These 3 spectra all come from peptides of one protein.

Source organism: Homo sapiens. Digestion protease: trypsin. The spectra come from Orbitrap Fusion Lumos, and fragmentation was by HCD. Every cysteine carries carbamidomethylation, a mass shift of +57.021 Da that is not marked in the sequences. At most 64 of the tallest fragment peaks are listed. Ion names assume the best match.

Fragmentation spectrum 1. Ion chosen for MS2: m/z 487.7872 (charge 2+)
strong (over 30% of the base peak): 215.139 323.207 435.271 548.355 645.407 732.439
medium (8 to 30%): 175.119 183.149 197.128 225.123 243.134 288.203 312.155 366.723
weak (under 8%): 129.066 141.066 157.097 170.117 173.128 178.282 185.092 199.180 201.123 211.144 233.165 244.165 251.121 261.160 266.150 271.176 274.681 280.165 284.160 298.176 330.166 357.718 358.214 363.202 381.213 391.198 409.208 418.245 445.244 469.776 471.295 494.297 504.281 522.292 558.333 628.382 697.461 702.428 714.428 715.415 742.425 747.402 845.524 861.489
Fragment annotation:
- 175.119: y1+
- 288.203: y2+
- 435.271: y3+
- 548.355: y4+
- 274.681: y4++
- 645.407: y5+
- 323.207: y5++
- 732.439: y6+
- 366.723: y6++
- 845.524: y7+
- 243.134: b2+
- 330.166: b3+
- 271.176: y2-NH3+
- 418.245: y3-NH3+
- 628.382: y5-NH3+
- 714.428: y6-H2O+
- 715.415: y6-NH3+
- 357.718: y6-H2O++
- 358.214: y6-NH3++
- 225.123: b2-H2O+
- 312.155: b3-H2O+
- 409.208: b4-H2O+
- 522.292: b5-H2O+
- 215.139: a2+
- 157.097: internal-SP-CO
- 173.128: internal-LS-CO
- 183.149: internal-PL-CO
- 185.092: internal-SP
- 201.123: internal-LS
- 211.144: internal-PL
- 233.165: internal-LF-CO
- 261.160: internal-LF
- 280.165: internal-LSP-H2O
- 298.176: internal-LSP
- 445.244: internal-SPLF
- 471.295: internal-PLFL
First choice: ELSPLFLR
Posterior probability: 0.99

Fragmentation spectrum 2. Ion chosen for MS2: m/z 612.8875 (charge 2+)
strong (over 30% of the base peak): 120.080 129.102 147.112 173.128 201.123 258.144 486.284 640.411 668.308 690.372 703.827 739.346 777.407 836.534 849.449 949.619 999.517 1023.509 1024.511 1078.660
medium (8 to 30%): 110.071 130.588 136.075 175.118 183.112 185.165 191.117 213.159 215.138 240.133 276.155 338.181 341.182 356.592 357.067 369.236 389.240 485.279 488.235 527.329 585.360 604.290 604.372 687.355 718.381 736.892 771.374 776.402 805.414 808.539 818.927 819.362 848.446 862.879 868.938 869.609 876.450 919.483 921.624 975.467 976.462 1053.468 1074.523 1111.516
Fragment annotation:
- 147.112: y1+
- 276.155: y2+
- 389.240: y3+
- 585.360: y5+
- 527.329: b5+
- 640.411: b6+
- 369.236: b7++
- 836.534: b8+
- 949.619: b9+
- 1078.660: b10+
- 129.102: y1-H2O+
- 258.144: y2-H2O+
- 808.539: a8+
- 921.624: a9+
- 604.372: parent-NH3++
First choice: RLGTVLPVIEK
Posterior probability: 0.99

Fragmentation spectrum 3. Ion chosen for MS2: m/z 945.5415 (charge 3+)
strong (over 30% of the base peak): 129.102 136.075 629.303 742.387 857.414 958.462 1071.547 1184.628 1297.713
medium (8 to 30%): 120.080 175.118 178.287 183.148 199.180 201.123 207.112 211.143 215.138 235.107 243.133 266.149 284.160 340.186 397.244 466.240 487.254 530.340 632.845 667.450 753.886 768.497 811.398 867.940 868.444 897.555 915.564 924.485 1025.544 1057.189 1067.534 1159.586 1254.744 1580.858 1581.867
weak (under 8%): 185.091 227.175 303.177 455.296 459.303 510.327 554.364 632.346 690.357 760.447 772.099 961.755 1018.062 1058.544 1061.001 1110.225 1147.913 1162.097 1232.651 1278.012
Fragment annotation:
- 175.118: y1+
- 303.177: y2+
- 466.240: y3+
- 629.303: y4+
- 742.387: y5+
- 857.414: y6+
- 958.462: y7+
- 1071.547: y8+
- 1184.628: y9+
- 1297.713: y10+
- 1580.858: y13+
- 455.296: b4+
- 554.364: b5+
- 667.450: b6+
- 768.497: b7+
- 915.564: b8+
- 1254.744: b11+
- 1025.544: y17-NH3++
- 211.143: b2-NH3+
- 897.555: b8-H2O+
- 760.447: b14-H2O++
- 185.091: internal-PS
- 199.180: internal-LL-CO
- 215.138: internal-LT
- 227.175: internal-LL
- 243.133: internal-LE
- 266.149: internal-PSV-H2O
- 284.160: internal-PSV
- 340.186: internal-PLE
- 397.244: internal-PSVL
- 487.254: internal-FPLE
- 510.327: internal-PSVLL
- 120.080: immonium F
- 136.075: immonium Y
- 1581.867: y13+ M+1
First choice: VKNLVLTFPLEPSVLLLTDLYYQR
Posterior probability: 0.99

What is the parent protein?
Small subunit processome component 20 homolog (UTP20, O75691).